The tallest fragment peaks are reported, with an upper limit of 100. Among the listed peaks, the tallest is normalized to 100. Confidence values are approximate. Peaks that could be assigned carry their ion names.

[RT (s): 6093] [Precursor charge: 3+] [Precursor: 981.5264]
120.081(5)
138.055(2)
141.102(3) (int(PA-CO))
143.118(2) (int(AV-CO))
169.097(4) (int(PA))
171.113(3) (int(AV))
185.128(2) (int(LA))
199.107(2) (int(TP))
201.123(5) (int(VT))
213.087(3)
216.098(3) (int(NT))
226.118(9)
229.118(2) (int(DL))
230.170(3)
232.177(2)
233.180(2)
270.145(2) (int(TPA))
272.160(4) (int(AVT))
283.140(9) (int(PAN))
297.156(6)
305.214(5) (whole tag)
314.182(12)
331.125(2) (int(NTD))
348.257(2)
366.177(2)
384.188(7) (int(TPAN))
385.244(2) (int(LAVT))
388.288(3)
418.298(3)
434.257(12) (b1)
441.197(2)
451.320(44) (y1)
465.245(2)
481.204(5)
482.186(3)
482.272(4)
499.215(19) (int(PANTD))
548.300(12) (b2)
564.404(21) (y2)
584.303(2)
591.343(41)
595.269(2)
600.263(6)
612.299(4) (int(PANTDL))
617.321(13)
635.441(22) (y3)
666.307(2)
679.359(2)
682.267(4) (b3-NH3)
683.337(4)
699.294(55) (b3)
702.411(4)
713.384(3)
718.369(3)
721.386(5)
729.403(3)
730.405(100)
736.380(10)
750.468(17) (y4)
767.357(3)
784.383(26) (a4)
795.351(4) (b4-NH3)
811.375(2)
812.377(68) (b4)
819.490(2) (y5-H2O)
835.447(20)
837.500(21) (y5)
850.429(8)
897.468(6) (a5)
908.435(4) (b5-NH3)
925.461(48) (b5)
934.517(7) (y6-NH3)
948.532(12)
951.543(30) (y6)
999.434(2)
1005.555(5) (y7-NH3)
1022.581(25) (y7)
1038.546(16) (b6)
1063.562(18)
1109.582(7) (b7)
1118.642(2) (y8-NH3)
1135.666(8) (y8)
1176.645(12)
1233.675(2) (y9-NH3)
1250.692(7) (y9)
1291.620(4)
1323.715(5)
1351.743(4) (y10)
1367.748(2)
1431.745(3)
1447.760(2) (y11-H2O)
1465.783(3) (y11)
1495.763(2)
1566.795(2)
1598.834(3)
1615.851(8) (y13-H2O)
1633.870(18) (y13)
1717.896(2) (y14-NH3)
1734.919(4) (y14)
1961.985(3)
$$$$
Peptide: [TMTpro]-ENC[Trioxidation]LILAVTPANTDLANSDALK[TMTpro] [90%]
Modifications: a TMTpro tag on the N-terminus, trioxidation on C3 and a TMTpro tag on K22; Calculated mass: 2941.5563 Da; Precursor error: +0.3 ppm; Protein match: Dynamin-3 (Dnm3, Q08877); Position in protein: 167-188; Precursor neutral mass: 2941.557 Da; Order not fixed by the main ion series: P10-A11

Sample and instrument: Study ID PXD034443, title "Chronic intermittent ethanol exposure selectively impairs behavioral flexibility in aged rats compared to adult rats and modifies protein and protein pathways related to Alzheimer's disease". Species sampled: Rattus norvegicus. The sample: material: hippocampus; time: aged (70 weeks old at start); tmt mix: ethanol gavage and water gavage rats; fraction: 23. The enzyme used for digestion was trypsin. The data come from Q Exactive HF.